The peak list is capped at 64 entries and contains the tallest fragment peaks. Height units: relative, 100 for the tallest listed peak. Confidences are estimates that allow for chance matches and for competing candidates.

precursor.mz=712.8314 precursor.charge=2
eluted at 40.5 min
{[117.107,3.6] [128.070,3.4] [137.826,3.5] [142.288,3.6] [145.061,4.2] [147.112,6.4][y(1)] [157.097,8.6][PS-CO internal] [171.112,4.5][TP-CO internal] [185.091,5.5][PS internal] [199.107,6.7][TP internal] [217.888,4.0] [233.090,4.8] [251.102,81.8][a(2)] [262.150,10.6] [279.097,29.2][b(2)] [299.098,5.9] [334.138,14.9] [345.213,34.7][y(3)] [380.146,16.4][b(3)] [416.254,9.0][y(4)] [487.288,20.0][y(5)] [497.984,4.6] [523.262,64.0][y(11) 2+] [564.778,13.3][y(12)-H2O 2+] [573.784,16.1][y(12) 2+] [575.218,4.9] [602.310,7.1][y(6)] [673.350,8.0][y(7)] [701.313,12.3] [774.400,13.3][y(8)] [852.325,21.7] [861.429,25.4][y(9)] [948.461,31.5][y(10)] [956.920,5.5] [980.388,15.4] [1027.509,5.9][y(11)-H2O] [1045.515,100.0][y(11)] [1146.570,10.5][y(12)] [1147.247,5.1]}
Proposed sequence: DYTPSSTADAAPTK [0.99]
Mods: none | Mass error: +1.1 ppm | Residues whose order the peaks leave open: D1-Y2, P12-T13

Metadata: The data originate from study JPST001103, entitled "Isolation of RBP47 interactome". The sample material stems from Arabidopsis thaliana. Recorded for this sample: material: leaf; extract: anti-GFP immunoprecipitate, on-bead tryptic digest. Proteins were cut into peptides with trypsin. Run on LTQ Orbitrap.